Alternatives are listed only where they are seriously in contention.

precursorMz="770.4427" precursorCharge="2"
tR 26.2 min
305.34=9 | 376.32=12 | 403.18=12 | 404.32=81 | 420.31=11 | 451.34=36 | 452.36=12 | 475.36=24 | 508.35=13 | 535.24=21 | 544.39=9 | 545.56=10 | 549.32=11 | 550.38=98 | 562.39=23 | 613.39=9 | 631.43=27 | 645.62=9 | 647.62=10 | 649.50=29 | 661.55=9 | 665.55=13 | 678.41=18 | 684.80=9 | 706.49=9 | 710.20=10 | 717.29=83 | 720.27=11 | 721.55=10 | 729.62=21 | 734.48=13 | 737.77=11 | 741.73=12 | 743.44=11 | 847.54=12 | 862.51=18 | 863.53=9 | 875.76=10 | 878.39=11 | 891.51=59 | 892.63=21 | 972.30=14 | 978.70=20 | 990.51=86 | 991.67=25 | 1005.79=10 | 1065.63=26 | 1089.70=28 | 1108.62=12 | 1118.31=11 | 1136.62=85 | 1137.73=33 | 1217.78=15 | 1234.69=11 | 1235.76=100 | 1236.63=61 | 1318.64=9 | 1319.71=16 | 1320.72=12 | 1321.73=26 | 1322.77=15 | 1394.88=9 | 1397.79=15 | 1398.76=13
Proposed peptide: (itraq8)-VASSPEDVK(itraq8)
Posterior probability: 99%
Calculated mass: 1538.8765 Da
Precursor mass error: -3.7 ppm
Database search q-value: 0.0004
Protein: Small ribosomal subunit protein mS27 (Mrps27, D4A3E8)
Peak identities:
* 451.34 = y1
* 550.38 = y2
* 665.55 = y3
* 891.51 = y5
* 978.70 = y6
* 1065.63 = y7
* 1136.62 = y8
* 404.32 = b1
* 475.36 = b2
* 562.39 = b3
* 649.50 = b4
* 990.51 = b7
* 1089.70 = b8
* 544.39 = b3-H2O
* 631.43 = b4-H2O
* 376.32 = a1
* 847.54 = a6
* 452.36 = y1 13C
* 892.63 = y5 13C
* 991.67 = b7 13C
* 1137.73 = y8 13C

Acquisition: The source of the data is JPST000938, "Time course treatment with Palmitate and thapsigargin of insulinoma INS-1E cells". Source species: Rattus rattus. Conditions of this sample: material: INS-1E insulinoma cells; strain: INS-1E. The digestion used trypsin. The peptide ions were fragmented by CID; the mass spectrometer was LTQ Orbitrap Velos. Fragment masses are of low resolution, good to about 0.5 m/z.